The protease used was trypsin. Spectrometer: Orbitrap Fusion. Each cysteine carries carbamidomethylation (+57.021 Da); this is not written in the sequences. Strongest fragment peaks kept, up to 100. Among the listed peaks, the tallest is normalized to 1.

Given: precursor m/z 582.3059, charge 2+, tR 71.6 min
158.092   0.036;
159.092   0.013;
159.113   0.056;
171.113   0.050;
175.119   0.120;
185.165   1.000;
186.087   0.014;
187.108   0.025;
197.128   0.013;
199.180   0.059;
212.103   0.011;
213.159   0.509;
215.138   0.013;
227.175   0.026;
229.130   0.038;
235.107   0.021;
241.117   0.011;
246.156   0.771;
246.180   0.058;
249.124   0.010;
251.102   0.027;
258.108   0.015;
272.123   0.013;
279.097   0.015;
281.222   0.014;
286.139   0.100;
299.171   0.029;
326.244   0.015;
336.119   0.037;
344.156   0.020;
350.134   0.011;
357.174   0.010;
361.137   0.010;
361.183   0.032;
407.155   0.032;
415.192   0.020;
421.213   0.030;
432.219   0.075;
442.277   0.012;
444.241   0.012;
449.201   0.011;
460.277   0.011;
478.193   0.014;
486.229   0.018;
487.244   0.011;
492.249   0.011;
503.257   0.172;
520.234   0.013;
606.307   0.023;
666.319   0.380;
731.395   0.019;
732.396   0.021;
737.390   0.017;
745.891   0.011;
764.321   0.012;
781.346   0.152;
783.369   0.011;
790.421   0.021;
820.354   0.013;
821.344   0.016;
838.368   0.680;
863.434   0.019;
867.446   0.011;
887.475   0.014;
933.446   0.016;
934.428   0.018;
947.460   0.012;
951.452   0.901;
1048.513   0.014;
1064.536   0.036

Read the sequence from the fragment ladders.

Given a precursor m/z of 582.3059 and a charge of 2+, the neutral mass equals 1162.597 Da.

y ladder as read from the C-terminus, with water plus a proton (19.018) as the base:
y1 175.119: +156.101 = R
y2 246.156: +71.037 = A
y3 361.183: +115.027 = D
y4 432.219: +71.036 = A
y5 503.257: +71.038 = A
y6 666.319: +163.062 = Y
y7 781.346: +115.027 = D
y8 838.368: +57.022 = G
y9 951.452: +113.084 = L/I
y10 1064.536: +113.084 = L/I
The gap from the last y ion to the whole peptide (MH+) is 99.07, which corresponds to V

b series | from N-terminus | start H+ (1.007):
b2 213.159: +212.152 = a gap consistent with L/I + V
b3 326.244: +113.085 = L/I
b 732.396: +406.152 = a gap, left open

Matched peptide: VILGDYAADAR. Calculated mass: 1162.598 Da. Note that the steps do not separate L from I.

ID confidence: almost certain
Matched peaks: 185.165 (a2) | 951.452 (y9) | 246.156 (y2) | 838.368 (y8) | 213.159 (b2) | 666.319 (y6) | 503.257 (y5) | 781.346 (y7) | 175.119 (y1) | 286.139 (LGD internal) | 432.219 (y4) | 199.180 (IL-CO internal) | 171.113 (LG internal) | 229.130 (y2-NH3) | 336.119 (GDY internal) | 158.092 (y1-NH3) | 1064.536 (y10) | 407.155 (GDYA internal) | 361.183 (y3) | 251.102 (DY-CO internal) | 227.175 (IL internal) | 235.107 (YA internal) | 732.396 (b7) | 344.156 (y3-NH3) | 415.192 (y4-NH3) | 934.428 (y9-NH3) | 486.229 (y5-NH3) | 821.344 (y8-NH3) | 933.446 (y9-H2O) | 258.108 (AAD internal) | 326.244 (b3) | 279.097 (DY internal) | 820.354 (y8-H2O) | 764.321 (y7-NH3) | 350.134 (DYA internal) | 449.201 (LGDY internal)